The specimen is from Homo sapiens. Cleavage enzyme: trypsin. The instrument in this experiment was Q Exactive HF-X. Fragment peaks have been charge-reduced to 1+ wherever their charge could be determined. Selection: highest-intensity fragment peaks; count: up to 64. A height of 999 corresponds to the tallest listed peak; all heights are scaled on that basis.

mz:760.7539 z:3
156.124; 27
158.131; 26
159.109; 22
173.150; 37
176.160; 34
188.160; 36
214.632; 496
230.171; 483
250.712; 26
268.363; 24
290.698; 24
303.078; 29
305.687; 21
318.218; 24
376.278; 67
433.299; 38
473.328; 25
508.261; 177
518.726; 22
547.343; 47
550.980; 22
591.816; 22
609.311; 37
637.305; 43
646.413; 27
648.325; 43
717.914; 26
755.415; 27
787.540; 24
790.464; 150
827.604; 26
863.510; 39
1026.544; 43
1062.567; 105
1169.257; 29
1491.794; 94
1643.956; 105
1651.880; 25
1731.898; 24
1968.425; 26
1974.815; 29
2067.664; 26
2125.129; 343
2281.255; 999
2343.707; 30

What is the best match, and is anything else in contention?
[+229.1629]-YDEPLGK[+229.1629]NDGSVNGK[+229.1629] - almost certain

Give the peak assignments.
230.171 whole tag, 376.278 y1, 433.299 y2, 508.261 b2, 547.343 y3, 609.311 a3, 637.305 b3, 646.413 y4, 790.464 y6, 1643.956 y12

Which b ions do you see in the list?
b2 and b3.

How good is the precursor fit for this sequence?
Taking 760.7528 as the calculated m/z, the error equals +1.4 ppm.

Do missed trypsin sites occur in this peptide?
Missed cleavage count: 1; located after K7.

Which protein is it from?
Tubulin-folding cofactor B (TBCB, Q99426), residues 197 to 211.